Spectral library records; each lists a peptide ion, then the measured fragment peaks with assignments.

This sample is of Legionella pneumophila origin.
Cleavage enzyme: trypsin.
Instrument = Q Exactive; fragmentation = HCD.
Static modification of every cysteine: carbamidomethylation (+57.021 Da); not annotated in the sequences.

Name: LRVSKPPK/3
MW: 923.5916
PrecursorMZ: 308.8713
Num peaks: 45
120.08 19
129.10 567 y1-18
131.12 21
141.10 34
147.11 12 y1
155.12 54
158.09 14
166.09 13
169.10 35
173.13 21
175.12 114
183.11 148
194.08 12
200.14 347
211.11 52
213.34 35
228.13 100
228.65 52 b4^2
242.19 29
252.17 33
271.18 20 y7^3
277.15 42
282.18 11
284.18 24 b5-17^2
288.20 47
292.70 46 b5^2
294.18 29
302.36 18
321.19 16
322.18 19
339.20 33
354.23 59
359.24 71
397.75 43 y7-17^2
406.26 43 y7^2
415.27 15
438.28 12 b4-18
439.27 47 b4-17
456.29 999 b4
566.38 11 b5-18
567.36 12 b5-17
584.39 287 b5
664.38 13
697.47 14
707.46 11
Probability correct: 0.85

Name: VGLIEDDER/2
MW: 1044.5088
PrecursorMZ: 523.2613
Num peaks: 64
101.07 82
102.06 49 immonium E
110.07 63
120.08 225
129.10 146 a2
136.08 316
141.10 50
143.12 82 int. GL-28
147.11 38
157.10 175 b2
165.06 118
166.09 153
169.10 70
171.11 50 int. GL
175.12 171 y1
182.08 246
185.06 52
185.17 47
186.12 45
193.10 44
197.13 30
199.18 243 int. LI-28
201.12 212
203.07 44 int. DD-28
213.16 45
214.36 38
215.14 43 int. IE-28
225.12 30 int. IE-18
225.16 116
227.18 59 int. LI
229.12 388
231.06 48 int. DD
231.11 69
243.13 49 int. IE
244.09 29
251.10 45
259.09 58
262.12 36
270.18 423 b3
277.12 572
284.20 38 int. GLI
293.11 92
295.13 62
297.11 74
297.16 65
299.11 41
304.16 580 y2
339.17 246
355.27 82
358.16 74 int. IED
388.68 36 y6^2
392.16 38
395.16 40
412.18 72
419.19 158 y3
421.19 36
424.26 38
533.28 50
534.22 248 y4
645.25 98 y5-18
663.26 999 y5
776.34 765 y6
889.43 150 y7
946.45 569 y8
Probability correct: 0.99

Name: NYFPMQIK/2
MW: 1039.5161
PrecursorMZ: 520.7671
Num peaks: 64
110.07 37
120.08 434 immonium F
129.10 75 y1-18
130.07 37
130.09 30 y1-17
132.10 135
136.08 414 immonium Y
143.12 60
146.06 115
147.11 72 y1
159.09 91
185.17 99
187.14 58
188.07 43
191.08 50
197.13 141
199.18 44
205.10 63
212.22 101
215.14 59
217.13 33
227.18 78
229.10 48 int. PM
231.17 34
233.09 179
250.12 999 a2
260.10 109 b2-18
260.20 44 y2
261.09 44 b2-17
278.11 217 b2
283.14 56
288.13 31
295.17 48
302.37 76
306.15 121
308.68 69 y5^2
321.12 34
357.16 354 int. PMQ
363.13 51
370.25 74 y3-18
371.23 89 y3-17
388.26 90 y3
407.17 47 b3-18
408.16 42 b3-17
425.18 169 b3
439.23 39
442.25 51
470.24 108 int. PMQI
482.27 36
492.26 104
504.23 77 b4-18
510.27 138
581.34 35
589.32 68
591.33 33
609.34 55
616.35 778 y5
617.31 62
635.35 44
706.39 150
745.41 35
763.42 460 y6
805.46 33
936.47 72
Probability correct: 0.98

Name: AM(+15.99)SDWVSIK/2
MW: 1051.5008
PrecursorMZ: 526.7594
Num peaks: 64
110.07 33
116.07 23
120.08 46
127.09 94
129.10 101 y1-18
130.07 17
130.09 82 y1-17
136.08 44
138.06 999
147.11 211 y1
155.08 109 b2-64
159.09 85 immonium W
165.06 24
166.09 16
169.10 14
173.09 58
173.13 23
182.08 27
202.05 251
203.08 16
210.03 15
212.93 21
212.93 37
212.94 19
219.08 192 b2
235.08 23 int. M(+15.99)S
242.11 30 b3-64
242.15 17
258.16 18 int. WV-28
260.20 69 y2
286.16 17 int. WV
297.11 17
302.36 17
302.37 21
306.11 21 b3
347.23 277 y3
350.10 14 int. M(+15.99)SD
371.14 32 int. SDW-18
389.15 96 int. SDW
408.72 16 y7-18^2
414.12 30
421.14 16 b4
427.18 15
446.30 99 y4
450.24 19
459.24 28
470.20 24
482.24 19 y8-18^2
485.75 39
488.22 56 int. SDWV
494.76 75 precursor-64^2
557.24 61
571.25 26
575.25 34
632.38 157 y5
642.29 16 b6-64
670.32 28
711.31 17
729.32 19 b7-64
747.41 91 y6
816.43 79 y7-18
834.44 559 y7
844.42 31
917.48 16 y8-64
Probability correct: 0.99

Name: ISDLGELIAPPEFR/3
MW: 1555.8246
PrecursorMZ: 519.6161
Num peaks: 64
101.06 70
102.06 67 immonium E
109.07 77
111.04 42
111.08 74
113.06 82
115.08 126
120.08 173 immonium F
121.10 45
123.08 138
137.10 51
139.08 84
141.10 94 int. AP-28
149.04 75
153.09 52
157.09 40
165.09 43
166.09 103
167.06 119
169.09 201
169.10 79 int. AP
173.13 54 a2
175.12 87 y1
183.10 66
197.13 73
199.18 52 int. LI-28
201.12 63 b2
205.10 43
212.44 119
225.12 44
227.18 41 int. LI
274.64 47 y4^2
277.12 74 int. EF
281.05 70
298.14 44 b3-18
299.06 478
299.15 57
300.06 54
300.15 145 int. LGE
302.36 67
316.15 78 b3
322.19 217 y2
323.17 275 y5^2
344.98 91
359.03 58
413.24 92 int. LGEL
415.04 121
415.18 53 int. DLGE
440.20 39
484.20 87
502.21 111
528.27 39
548.28 498 y4
570.28 42
587.30 64 a6
597.29 136 b6-18
615.30 311 b6
628.31 44 y5-17
645.34 999 y5
700.39 58 a7
710.37 82 b7-18
716.37 472 y6
728.38 206 b7
829.46 113 y7
Probability correct: 0.99

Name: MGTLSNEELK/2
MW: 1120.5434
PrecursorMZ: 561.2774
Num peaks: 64
101.07 32
104.05 397 immonium M
110.07 39
120.08 37
127.09 47
129.10 93 y1-18
130.09 72 y1-17
131.08 64 int. GT-28
136.08 42
141.07 26 int. GT-18
147.11 150 y1
155.08 154
158.09 31
159.08 72 int. GT
159.09 57
161.07 51 a2
169.13 57
173.13 28 int. LS-28
175.12 40
187.14 113 int. TL-28
189.07 164 b2
197.13 31 int. TL-18
200.14 67
201.12 42 int. LS
212.91 56
212.92 34
212.93 47
212.93 33
215.14 999 int. TL
226.15 35
244.11 64
254.15 61 int. GTL-18
260.20 112 y2
272.11 161 b3-18
272.16 492 int. GTL
290.12 192 b3
302.13 81
302.36 36
302.37 38
329.13 36
333.19 60
347.14 95
357.20 97
371.23 27 y3-18
385.19 42 b4-18
389.24 39 y3
403.20 168 b4
426.18 27
458.24 76 y8-18^2
460.17 39 int. SNEE
486.75 67 y9-18^2
518.28 37 y4
525.25 41
535.23 33
543.26 53
573.25 27
632.33 65 y5
719.36 484 y6
777.39 32
832.44 189 y7
893.41 26
933.49 93 y8
972.50 82 y9-18
990.51 302 y9
Probability correct: 0.99